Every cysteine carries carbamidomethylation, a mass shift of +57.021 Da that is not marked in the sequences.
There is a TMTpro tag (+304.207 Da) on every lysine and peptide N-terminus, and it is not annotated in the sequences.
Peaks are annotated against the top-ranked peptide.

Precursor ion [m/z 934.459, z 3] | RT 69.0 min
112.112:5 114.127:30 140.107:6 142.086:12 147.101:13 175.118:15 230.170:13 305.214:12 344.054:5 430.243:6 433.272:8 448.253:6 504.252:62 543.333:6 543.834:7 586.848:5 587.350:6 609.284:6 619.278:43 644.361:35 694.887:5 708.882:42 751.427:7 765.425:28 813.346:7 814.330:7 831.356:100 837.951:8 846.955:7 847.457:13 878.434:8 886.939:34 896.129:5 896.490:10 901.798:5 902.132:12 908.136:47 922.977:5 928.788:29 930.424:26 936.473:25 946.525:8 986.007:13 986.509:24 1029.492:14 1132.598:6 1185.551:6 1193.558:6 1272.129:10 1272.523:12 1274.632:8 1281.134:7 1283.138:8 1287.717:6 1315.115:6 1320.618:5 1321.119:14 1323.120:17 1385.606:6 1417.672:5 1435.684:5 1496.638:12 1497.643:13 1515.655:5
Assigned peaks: y1 +R 175.118 | y4 +SQN 504.252 | y5 +D 619.278 | y7 +PD 831.356 | y8 +V 930.424 | y9 +V 1029.492 | y10 +Y(+79.97) 1272.523 | y11 +I 1385.606 | b1 +Q 433.272 | b4 2+ +KGY 543.333 | b5 2+ +S 586.848 | b6 +D 1287.717 | b6 2+ 644.361 | b7 2+ +E 708.882 | b8 2+ +I 765.425 | b9 2+ +Y(+79.97) 886.939 | b10 2+ +V 936.473 | b11 2+ +V 986.007 | y7-H2O 813.346 | y7-NH3 814.330 | y12-H2O 1496.638 | precursor-H3PO4 3+ 901.798 | precursor-NH3 3+ 928.788 | intact tag 305.214 | b4 2+ M+1 543.834 | b5 2+ M+1 587.350 | precursor-H3PO4 3+ M+1 902.132 | b11 2+ M+1 986.509 | y12-H2O M+1 1497.643
Best match: QKGYSDEIY(+79.97)VVPDDSQNR
Estimated probability: 0.99
Modified residues: phosphorylation on Y9
Cleavages seen: 12 of 17
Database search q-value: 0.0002
From protein: Rho GTPase-activating protein 5 (ARHGAP5, Q13017)
Location: 1101-1118
Observed mass: 2800.355 Da
Residues whose order the peaks leave open: K2-Y4, P12-D13, S15-N17

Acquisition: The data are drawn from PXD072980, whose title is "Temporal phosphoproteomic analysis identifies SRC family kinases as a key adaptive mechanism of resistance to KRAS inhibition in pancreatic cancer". Sampled organism(s): Homo sapiens. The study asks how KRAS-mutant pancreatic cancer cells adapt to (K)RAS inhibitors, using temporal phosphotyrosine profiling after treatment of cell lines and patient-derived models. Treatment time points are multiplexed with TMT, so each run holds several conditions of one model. Experimental condition: strain: Panc 04.03; material: pancreatic cancer cells. Proteins were subjected to digestion with trypsin. The instrument was Orbitrap Exploris 480, and the fragmentation method was HCD.